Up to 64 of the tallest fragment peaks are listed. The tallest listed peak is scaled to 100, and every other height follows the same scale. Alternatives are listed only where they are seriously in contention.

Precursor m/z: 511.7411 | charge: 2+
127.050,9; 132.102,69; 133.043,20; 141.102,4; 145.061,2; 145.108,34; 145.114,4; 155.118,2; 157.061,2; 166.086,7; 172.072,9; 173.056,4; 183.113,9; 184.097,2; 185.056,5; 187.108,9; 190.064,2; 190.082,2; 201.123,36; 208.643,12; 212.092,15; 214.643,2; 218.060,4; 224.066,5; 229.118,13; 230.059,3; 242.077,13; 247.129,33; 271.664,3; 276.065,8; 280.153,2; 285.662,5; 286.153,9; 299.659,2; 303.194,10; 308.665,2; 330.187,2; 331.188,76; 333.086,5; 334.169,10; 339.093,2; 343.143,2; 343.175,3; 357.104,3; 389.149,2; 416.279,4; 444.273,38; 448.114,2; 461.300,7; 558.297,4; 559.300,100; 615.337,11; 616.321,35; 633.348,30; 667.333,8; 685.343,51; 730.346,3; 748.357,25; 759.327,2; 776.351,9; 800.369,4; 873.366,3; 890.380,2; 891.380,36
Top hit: [iTRAQ4plex]-WLDGC[Carbamidomethyl]DL
Match confidence: 99%
Chemical formula: C42[13C]3H67N10[15N]O14S
Calculated monoisotopic mass: 1021.4661 Da
Error: +1.5 ppm
Cleavages seen: 6 of 6
From protein: Lysozyme-like protein 4 (Lyzl4, Q9D925)
Species: Mus musculus
Peak identities: 132.10 -> y1, 247.13 -> y2, 331.19 -> b1, 444.27 -> b2, 559.30 -> b3, 616.32 -> b4, 776.35 -> b5, 891.38 -> b6, 229.12 -> y2-H2O, 389.15 -> y3-H2O, 873.37 -> b6-H2O, 303.19 -> a1, 416.28 -> a2, 748.36 -> a5, 145.06 -> DG-CO internal, 173.06 -> DG internal, 190.06 -> GC[Carbamidomethyl]-CO internal, 218.06 -> GC[Carbamidomethyl] internal, 276.07 -> C[Carbamidomethyl]D internal, 333.09 -> DGC[Carbamidomethyl] internal, 448.11 -> DGC[Carbamidomethyl]D internal, 133.04 -> C(cam) immonium, 145.11 -> cleaved tag

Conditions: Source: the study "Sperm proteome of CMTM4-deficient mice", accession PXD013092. Sample organism: Mus musculus. Recorded for this sample: material: sperm; itraq mix: Cmtm4 knockout and wild type. Proteolytic enzyme: trypsin. The mass spectrometer was Q Exactive.